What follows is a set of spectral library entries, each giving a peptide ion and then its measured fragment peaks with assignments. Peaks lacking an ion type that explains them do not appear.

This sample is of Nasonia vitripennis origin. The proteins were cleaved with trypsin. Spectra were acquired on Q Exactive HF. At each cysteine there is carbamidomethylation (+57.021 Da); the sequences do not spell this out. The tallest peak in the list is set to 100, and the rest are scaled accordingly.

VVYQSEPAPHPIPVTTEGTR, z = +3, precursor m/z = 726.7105
	171.149 77% "a2"
	173.128 5% "int. VT-CO"
	175.119 9% "y1"
	199.144 46% "b2"
	201.123 4% "int. VT"
	207.123 6% "int. PH-CO"
	227.102 7% "int. EP"
	235.117 24% "int. PH"
	292.128 46% "int. YQ"
	333.188 8% "y3"
	361.150 5% "int. YQS-H2O"
	362.205 8% "b3"
	379.159 5% "int. YQS"
	391.195 4% "int. VYQ"
	395.191 5% "int. EPAP"
	403.208 13% "int. PAPH"
	430.728 6% "y8^2"
	445.252 4% "int. PHPI"
	508.200 5% "int. YQSE"
	563.277 4% "y5"
	604.327 8% "y11^2"
	613.346 7% "int. PAPHPI"
	652.851 29% "y12^2"
	664.329 8% "y6"
	688.369 5% "y13^2"
	689.315 5% "b6-NH3"
	736.894 87% "y14^2"
	792.411 23% "y15-H2O^2"
	799.419 4% "b15-H2O^2"
	803.397 5% "b7"
	835.924 4% "y16-H2O^2"
	844.932 100% "y16^2"
	860.446 66% "y8"
	899.952 11% "y17-H2O^2"
	900.450 42% "y17-NH3^2"
	908.962 26% "y17^2"
	981.484 4% "y18-H2O^2"
	981.985 6% "y18-NH3^2"
	990.494 88% "y18^2"
	1040.031 7% "y19^2"
	1070.583 85% "y10"
	1108.544 4% "b10"
	1207.639 6% "y11"
	1304.693 18% "y12"
	1472.785 7% "y14"
Match confidence: 98%

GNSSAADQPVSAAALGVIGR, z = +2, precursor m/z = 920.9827
	172.073 3% "b2"
	175.119 8% "y1"
	197.130 1% "int. PV"
	202.084 1% "int. NS"
	226.120 2% "int. QP"
	232.140 7% "y2"
	244.095 2% "int. DQ"
	259.106 3% "b3"
	328.126 2% "b4-H2O"
	345.224 9% "y3"
	386.171 1% "int. AADQ"
	399.161 4% "b5-H2O"
	400.151 3% "b5-NH3"
	417.174 3% "b5"
	444.293 1% "y4"
	470.200 4% "b6-H2O"
	471.183 5% "b6-NH3"
	488.213 2% "b6"
	501.313 13% "y5"
	585.224 3% "b7-H2O"
	586.213 2% "b7-NH3"
	603.232 4% "b7"
	610.860 2% "y13-H2O^2"
	614.400 6% "y6"
	685.434 7% "y7"
	713.286 6% "b8-H2O"
	714.267 4% "b8-NH3"
	731.286 4% "b8"
	756.478 11% "y8"
	827.514 7% "y9"
	911.973 2% "precursor-H2O^2"
	914.544 22% "y10"
	1013.617 5% "y11"
	1110.663 100% "y12"
	1221.702 6% "y13-NH3"
	1238.727 17% "y13"
	1336.715 2% "y14-NH3"
	1353.750 19% "y14"
	1407.759 2% "y15-NH3"
	1424.786 15% "y15"
	1495.822 3% "y16"
Match confidence: 99%

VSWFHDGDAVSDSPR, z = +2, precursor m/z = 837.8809
	120.081 11% "immonium F"
	143.117 3% "int. AV-CO"
	159.091 70% "immonium W"
	171.112 6% "int. AV"
	175.119 21% "y1"
	187.107 6% "b2"
	255.145 10% "y2-NH3"
	257.138 5% "int. FH-CO"
	272.171 13% "y2"
	274.117 7% "int. SW"
	285.133 13% "int. FH"
	355.175 46% "b3-H2O"
	359.203 69% "y3"
	373.186 12% "b3"
	400.158 8% "int. FHD"
	425.140 6% "int. HDGD"
	471.212 6% "int. WFH"
	474.228 3% "y4"
	492.262 11% "a4"
	502.241 3% "b4-H2O"
	520.255 6% "b4"
	561.261 27% "y5"
	569.248 3% "y11-H2O^2"
	578.254 79% "y11^2"
	629.319 22% "a5"
	651.788 40% "y12^2"
	657.311 17% "b5"
	660.333 11% "y6"
	731.366 38% "y7"
	736.315 13% "y13-NH3^2"
	744.827 37% "y13^2"
	772.338 24% "b6"
	779.337 8% "y14-H2O^2"
	788.340 34% "y14^2"
	828.378 3% "y8-H2O"
	828.871 26% "precursor-H2O^2"
	846.396 12% "y8"
	903.415 73% "y9"
	944.389 14% "b8"
	1015.419 10% "b9"
	1018.443 95% "y10"
	1114.491 8% "b10"
	1138.477 3% "y11-NH3"
	1155.500 100% "y11"
	1302.574 32% "y12"
	1316.560 14% "b12"
Match confidence: 99%

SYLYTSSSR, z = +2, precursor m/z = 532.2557
	86.097 88% "immonium L/I"
	129.112 2% "immonium R"
	136.075 30% "immonium Y"
	175.119 23% "y1"
	223.107 100% "a2"
	245.123 2% "y2-NH3"
	249.160 10% "int. YL-CO"
	251.102 55% "b2"
	277.154 5% "int. YL"
	349.183 2% "y3"
	364.185 12% "b3"
	398.207 2% "y7-H2O^2"
	436.214 15% "y4"
	537.261 44% "y5"
	700.324 62% "y6"
	795.402 2% "y7-H2O"
	813.408 41% "y7"
Match confidence: 99%

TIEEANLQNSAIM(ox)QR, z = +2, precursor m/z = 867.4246
	175.119 13% "y1"
	187.143 74% "a2"
	215.138 26% "b2"
	259.091 14% "int. EE"
	303.174 14% "y2"
	326.168 13% "b3-H2O"
	450.211 51% "y3"
	473.223 16% "b4"
	771.380 16% "b7"
	835.403 61% "y7"
	899.460 16% "b8"
	963.465 100% "y8"
	1076.542 44% "y9"
	1190.578 46% "y10"
	1390.655 17% "y12"
Match confidence: 99%

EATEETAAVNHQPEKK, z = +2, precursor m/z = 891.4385
	129.102 23% "y1-H2O"
	147.113 15% "y1"
	201.085 10% "b2"
	231.097 30% "int. TE"
	275.207 17% "y2"
	284.125 12% "b3-H2O"
	342.126 10% "int. TEE-H2O"
	360.138 12% "int. TEE"
	413.163 14% "b4-H2O"
	431.177 9% "b4"
	501.302 98% "y4"
	611.822 9% "y11^2"
	612.335 30% "y5-NH3"
	629.355 13% "y5"
	676.353 9% "y12^2"
	766.419 14% "y6"
	791.397 16% "y14^2"
	880.459 62% "y7"
	882.430 100% "precursor-H2O^2"
	979.522 45% "y8"
	1050.574 52% "y9"
	1121.599 47% "y10"
	1135.494 11% "b11-H2O"
	1153.495 12% "b11"
	1222.663 52% "y11"
	1281.563 38% "b12"
	1351.681 15% "y12"
Match confidence: 99%